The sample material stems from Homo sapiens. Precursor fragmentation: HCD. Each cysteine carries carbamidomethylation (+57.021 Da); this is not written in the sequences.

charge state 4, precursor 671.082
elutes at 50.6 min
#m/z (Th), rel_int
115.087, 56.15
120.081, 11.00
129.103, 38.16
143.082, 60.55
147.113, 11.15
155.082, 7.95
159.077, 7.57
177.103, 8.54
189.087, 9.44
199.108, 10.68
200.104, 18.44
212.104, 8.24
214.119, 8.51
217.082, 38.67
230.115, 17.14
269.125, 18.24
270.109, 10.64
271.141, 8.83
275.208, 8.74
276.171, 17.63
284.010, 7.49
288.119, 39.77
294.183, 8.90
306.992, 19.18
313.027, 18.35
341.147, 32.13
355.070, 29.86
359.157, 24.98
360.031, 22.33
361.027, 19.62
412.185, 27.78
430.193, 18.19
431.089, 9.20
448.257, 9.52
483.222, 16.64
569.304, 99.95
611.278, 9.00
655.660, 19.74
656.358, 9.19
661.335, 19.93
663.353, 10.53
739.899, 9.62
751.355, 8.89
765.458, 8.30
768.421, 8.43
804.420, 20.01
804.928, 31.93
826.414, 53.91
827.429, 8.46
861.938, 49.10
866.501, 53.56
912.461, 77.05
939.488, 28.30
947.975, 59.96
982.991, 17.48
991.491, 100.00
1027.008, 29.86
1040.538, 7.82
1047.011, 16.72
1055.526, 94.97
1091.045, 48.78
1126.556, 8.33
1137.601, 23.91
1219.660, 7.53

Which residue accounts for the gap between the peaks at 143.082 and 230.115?
It works out to 87.033, which fits serine (S) (residue mass 87.032).

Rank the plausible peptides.
AASEAAAGASATDEEARDELTEIFKK (confidence 0.99)

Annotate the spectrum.
y1 147.113
y2 275.208
y6 765.458
y12++ 739.899
y13++ 804.420
y14++ 861.938
y15++ 912.461
y16++ 947.975
y17++ 991.491
y17+++ 661.335
y18++ 1027.008
y19++ 1055.526
y20++ 1091.045
y21++ 1126.556
b2 143.082
b3 230.115
b4 359.157
b5 430.193
y1-H2O 129.103
y17-NH3++ 982.991
y19-NH3++ 1047.011
b3-H2O 212.104
b4-H2O 341.147
b5-H2O 412.185
b6-H2O 483.222
b8-H2O 611.278
a2 115.087
int(AS) 159.077
int(SE-CO) 189.087
int(AAG) 200.104
int(AAA) 214.119
int(SE) 217.082
int(ASE-H2O) 270.109
int(AAAG) 271.141
int(FK) 276.171
int(ASE) 288.119
immonium F 120.081
y13++ M+1 804.928

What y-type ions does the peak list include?
y1, y2, y6, y12, y13, y14, y15, y16, y17, y18, y19, y20 and y21.

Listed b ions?
b2, b3, b4 and b5.

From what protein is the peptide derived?
Ubiquitin-associated domain-containing protein 1 (UBAC1, Q9BSL1), residues 255 to 280.